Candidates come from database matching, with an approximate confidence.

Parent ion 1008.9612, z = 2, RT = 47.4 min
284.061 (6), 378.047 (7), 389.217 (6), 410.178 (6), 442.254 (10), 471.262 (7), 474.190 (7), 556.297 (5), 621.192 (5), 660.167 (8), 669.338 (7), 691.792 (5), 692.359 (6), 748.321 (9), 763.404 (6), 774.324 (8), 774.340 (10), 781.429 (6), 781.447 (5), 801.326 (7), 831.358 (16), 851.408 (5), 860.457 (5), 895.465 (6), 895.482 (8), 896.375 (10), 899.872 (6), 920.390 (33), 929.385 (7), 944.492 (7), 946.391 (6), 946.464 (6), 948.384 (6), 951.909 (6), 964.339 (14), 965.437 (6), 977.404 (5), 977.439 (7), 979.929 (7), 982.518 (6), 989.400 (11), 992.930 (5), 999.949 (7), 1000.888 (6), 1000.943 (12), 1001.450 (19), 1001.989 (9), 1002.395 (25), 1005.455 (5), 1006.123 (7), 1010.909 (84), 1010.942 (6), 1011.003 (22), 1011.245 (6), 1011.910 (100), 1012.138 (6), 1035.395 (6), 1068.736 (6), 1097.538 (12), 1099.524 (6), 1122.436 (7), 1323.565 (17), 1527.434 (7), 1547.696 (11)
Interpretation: ILENPQSLSDPNNYHEF 0.70 or other 0.30
Measured neutral mass: 2015.908 Da
Fragment assignments: 774.340 (y13++); 831.358 (y14++); 895.482 (b8); 920.390 (y7); 982.518 (b9); 999.949 (precursor-H2O++); 1097.538 (b10); 1122.436 (y9); 1547.696 (y13)

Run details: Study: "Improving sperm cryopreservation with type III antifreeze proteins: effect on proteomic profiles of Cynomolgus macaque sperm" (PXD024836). The study asks how antifreeze protein III (AFP III) protects cynomolgus macaque sperm during cryopreservation. Sperm proteomes of three groups were compared: fresh sperm, sperm frozen-thawed without AFP III, and sperm frozen-thawed with 0.1 µg/ml AFP III. Sample conditions: organism: Macaca fascicularis; material: sperm. Digest: trypsin. Instrument: timsTOF Pro.